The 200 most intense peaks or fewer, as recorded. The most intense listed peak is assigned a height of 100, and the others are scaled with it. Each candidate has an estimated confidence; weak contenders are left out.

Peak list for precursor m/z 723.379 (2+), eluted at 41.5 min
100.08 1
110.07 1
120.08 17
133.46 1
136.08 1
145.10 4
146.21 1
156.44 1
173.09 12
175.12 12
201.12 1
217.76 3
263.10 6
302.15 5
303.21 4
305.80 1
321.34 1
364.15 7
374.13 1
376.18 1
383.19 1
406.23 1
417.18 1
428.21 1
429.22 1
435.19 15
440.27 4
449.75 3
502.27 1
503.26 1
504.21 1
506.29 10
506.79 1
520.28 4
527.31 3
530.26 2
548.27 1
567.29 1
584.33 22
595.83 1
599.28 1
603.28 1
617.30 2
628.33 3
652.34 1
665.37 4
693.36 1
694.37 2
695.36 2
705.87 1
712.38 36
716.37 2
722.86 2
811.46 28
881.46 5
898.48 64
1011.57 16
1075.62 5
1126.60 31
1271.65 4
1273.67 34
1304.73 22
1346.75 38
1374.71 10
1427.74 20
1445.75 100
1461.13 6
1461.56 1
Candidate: ATFDLSVQGSHKR
Assignment confidence: 99%
PTMs: none
Calculated monoisotopic mass: 1444.7423 Da
Species: Homo sapiens
Peak assignments:
110.07 immonium H
120.08 immonium F
145.10 a2
173.09 b2
175.12 y1
201.12 internal LS
263.10 internal FD
302.15 b3-18
303.21 y2
364.15 internal TFD
406.23 y7^2+
417.18 b4-18
435.19 b4
440.27 y3
449.75 y8^2+
506.29 y9^2+
506.79 y9^2+ 13C
520.28 a5
527.31 y4
530.26 b5-18
548.27 b5
567.29 y5-17
584.33 y5
617.30 b6-18
628.33 y11-18^2+
694.37 y6-18
695.36 y6-17
712.38 y6
811.46 y7
881.46 y8-17
898.48 y8
1011.57 y9
1126.60 y10
1271.65 b12
1273.67 y11
1374.71 y12
1445.75 precursor

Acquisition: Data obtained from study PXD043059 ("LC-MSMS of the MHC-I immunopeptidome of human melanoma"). The sample originates from Homo sapiens. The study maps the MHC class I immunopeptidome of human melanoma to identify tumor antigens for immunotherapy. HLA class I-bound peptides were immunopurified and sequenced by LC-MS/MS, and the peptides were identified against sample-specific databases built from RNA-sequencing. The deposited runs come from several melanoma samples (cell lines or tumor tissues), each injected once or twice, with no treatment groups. Sample conditions: extract: MHC class I immunoprecipitated peptides. The peptides were analyzed without enzymatic digestion. Note that the instrument was orbitrap.